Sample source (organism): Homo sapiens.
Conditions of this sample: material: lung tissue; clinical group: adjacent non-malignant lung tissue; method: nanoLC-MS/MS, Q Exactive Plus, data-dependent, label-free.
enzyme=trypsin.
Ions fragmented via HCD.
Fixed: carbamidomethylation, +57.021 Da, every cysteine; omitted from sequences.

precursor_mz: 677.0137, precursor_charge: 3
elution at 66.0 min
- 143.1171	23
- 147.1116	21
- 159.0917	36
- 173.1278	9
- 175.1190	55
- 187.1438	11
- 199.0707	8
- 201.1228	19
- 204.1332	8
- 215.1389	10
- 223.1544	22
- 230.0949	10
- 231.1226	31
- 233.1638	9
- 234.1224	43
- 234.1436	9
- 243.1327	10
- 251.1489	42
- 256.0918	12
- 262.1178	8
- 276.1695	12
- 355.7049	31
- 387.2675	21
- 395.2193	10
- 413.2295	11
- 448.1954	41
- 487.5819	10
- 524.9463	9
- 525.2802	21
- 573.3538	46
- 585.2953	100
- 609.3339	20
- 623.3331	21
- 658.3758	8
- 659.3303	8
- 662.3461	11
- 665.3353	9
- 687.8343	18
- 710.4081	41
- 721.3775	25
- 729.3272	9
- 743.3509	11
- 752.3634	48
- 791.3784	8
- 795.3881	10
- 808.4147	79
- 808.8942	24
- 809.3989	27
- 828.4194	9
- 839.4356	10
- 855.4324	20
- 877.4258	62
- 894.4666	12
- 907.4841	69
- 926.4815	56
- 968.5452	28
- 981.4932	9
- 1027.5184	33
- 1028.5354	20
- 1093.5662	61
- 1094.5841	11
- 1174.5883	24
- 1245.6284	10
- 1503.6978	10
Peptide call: FKHLEEAFTSEHWLVR [0.99]
Modifications: none
Elemental formula: C95H137N25O25
Calculated monoisotopic mass: 2028.0217 Da
Intensity explained: 42%
Source protein: Dolichyl-diphosphooligosaccharide--protein glycosyltransferase subunit STT3B (STT3B, Q8TCJ2)
Residues: 753-768
Taxon: Homo sapiens
Precursor neutral mass: 2028.019 Da
Peak labels: 159.09 -> Imm-W, 175.12 -> y1, 276.17 -> b2, 355.70 -> y5^2, 387.27 -> y3, 395.22 -> b3-H2O, 413.23 -> b3, 573.35 -> y4, 623.33 -> y10^2, 687.83 -> y11^2, 710.41 -> y5, 743.35 -> y12-H2O^2, 752.36 -> y12^2, 808.89 -> y13^2, 809.40 -> y13^2 M+1, 839.44 -> y6, 855.43 -> b7, 877.43 -> y14^2, 926.48 -> y7, 1027.52 -> y8, 1174.59 -> y9, 1245.63 -> y10, 1503.70 -> y12